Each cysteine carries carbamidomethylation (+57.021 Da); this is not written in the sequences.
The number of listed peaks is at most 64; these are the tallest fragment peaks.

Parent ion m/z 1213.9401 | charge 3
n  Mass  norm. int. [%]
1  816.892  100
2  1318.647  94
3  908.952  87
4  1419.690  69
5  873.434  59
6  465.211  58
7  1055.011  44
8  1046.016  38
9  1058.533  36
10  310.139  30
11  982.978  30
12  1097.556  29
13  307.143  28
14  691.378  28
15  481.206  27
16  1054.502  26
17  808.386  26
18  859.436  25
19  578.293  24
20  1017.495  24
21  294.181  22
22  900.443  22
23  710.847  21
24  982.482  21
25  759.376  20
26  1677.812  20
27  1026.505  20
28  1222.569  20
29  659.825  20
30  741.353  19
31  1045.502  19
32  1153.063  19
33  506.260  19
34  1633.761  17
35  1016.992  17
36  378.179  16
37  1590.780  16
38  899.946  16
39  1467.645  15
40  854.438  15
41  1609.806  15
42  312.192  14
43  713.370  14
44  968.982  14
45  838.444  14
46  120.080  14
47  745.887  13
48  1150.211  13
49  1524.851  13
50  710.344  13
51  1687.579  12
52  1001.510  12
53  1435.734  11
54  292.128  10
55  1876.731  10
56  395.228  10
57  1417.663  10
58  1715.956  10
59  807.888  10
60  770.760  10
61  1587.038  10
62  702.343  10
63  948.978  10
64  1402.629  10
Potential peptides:
1. (-17.03)-QTPLTCSGHTRPVVDLAFSGITPYGYFLISACK | 0.99
PTMs: cyclisation to pyroglutamate on the N-terminus
Molecular formula: C165H251N41O48S2
Calculated monoisotopic mass: 3638.7902 Da
Mass error: +2.3 ppm
Bonds covered: 18 of 32
Protein: Serine-threonine kinase receptor-associated protein (STRAP, Q9Y3F4)
Location: 5-37
Organism: Homo sapiens
Measured neutral mass: 3638.798 Da
What each peak is: Imm-F at 120.080; b3-H2O at 292.128; internal TPL-H2O at 294.181; y2 at 307.143; b3 at 310.139; internal TPL at 312.192; y3 at 378.179; y4 at 465.211; internal PYGY at 481.206; b5-H2O at 506.260; y5 at 578.293; y11++ at 659.825; y6 at 691.378; y12++ at 710.344; y12++ isotope at 710.847; internal PYGYFL at 741.353; b14++ at 759.376; b15-H2O++ at 807.888; b15-NH3++ at 808.386; b15++ at 816.892; y7 at 838.444; b16++ at 873.434; b17-H2O++ at 899.946; b17-NH3++ at 900.443; b17++ at 908.952; b18++ at 982.482; b18++ isotope at 982.978; y8 at 1001.510; b19-H2O++ at 1016.992; b19-NH3++ at 1017.495; b20-H2O++ at 1045.502; b20++ at 1054.502; b20++ isotope at 1055.011; y9 at 1058.533; b22-NH3++ at 1153.063; b11 at 1222.569; y11 at 1318.647; y12 at 1419.690

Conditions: The sample was obtained from Homo sapiens. The sample: clinical group: histologically normal; time: fetal; material: testis; extract: basic reversed-phase peptide fractionation; method: basic reversed-phase fractionation, LTQ Orbitrap Elite; fraction: 03. Proteolytic enzyme: trypsin. Fragmentation mode: HCD.